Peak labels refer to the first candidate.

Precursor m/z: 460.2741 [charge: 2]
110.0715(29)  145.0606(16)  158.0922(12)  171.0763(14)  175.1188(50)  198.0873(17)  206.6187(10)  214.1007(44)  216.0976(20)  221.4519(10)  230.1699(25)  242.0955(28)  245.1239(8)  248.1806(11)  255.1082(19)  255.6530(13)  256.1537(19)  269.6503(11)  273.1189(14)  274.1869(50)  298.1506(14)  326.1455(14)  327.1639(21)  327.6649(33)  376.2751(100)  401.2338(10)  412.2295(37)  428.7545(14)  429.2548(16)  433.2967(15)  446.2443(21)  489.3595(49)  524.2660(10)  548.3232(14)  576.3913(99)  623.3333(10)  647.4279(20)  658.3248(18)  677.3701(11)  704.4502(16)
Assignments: y1 +K[+229.1629] = 376.2751, y2 +L = 489.3595, y3 +S = 576.3913, y4 +A = 647.4279, y5 +G = 704.4502, b3 +AGS = 216.0976, b4 +G = 273.1189, b3-H2O = 198.0873, b4-H2O = 255.1082, b5-H2O = 326.1455, a4 = 245.1239, tag ion = 230.1699
Assignment: AGSGASLK[+229.1629] (prob. 99%)
Modified residues: a TMT 6/10/11-plex tag on K8 | Mass error: -0.1 ppm | Cleavages seen: 5 of 7 | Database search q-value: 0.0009 | Protein: ABC transporter substrate-binding protein (DQK91_15525, A0A6P1ZGX9) | Residues: 67-74 | Protein's organism: Oceanidesulfovibrio marinus | Stretches of unproven order: A1-S3

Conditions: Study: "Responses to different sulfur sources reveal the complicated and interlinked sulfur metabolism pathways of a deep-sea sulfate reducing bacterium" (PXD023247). The sample under study is from Oceanidesulfovibrio marinus. The sample: run type: fraction series; strain: CS1; material: cells. enzyme=trypsin. Spectra were recorded on Q Exactive Plus using HCD fragmentation.